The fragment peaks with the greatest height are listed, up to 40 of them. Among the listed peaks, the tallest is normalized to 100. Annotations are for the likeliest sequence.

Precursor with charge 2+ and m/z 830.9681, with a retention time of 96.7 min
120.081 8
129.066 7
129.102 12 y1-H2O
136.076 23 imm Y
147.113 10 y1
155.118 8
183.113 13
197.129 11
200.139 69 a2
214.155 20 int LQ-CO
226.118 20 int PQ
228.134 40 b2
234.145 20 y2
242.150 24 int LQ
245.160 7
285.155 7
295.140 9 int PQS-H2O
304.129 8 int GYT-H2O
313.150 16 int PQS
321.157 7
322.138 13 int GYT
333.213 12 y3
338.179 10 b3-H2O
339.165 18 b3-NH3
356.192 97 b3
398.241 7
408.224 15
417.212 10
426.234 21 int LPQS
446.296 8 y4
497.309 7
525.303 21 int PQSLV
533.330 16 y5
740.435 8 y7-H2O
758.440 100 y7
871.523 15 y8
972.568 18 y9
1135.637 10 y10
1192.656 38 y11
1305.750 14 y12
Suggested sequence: NLQIGYTLPQSLVSK
How sure: firm, 99%
Mods: none; Theoretical neutral mass: 1659.9196 Da; Cleavages seen: 12 of 14; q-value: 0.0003; Neutral mass: 1659.922 Da

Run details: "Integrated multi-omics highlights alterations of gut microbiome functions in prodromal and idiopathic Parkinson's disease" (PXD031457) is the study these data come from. Sample details: organism: human gut metagenome; material: feces. Digest: trypsin. Instrument of acquisition: Q Exactive HF.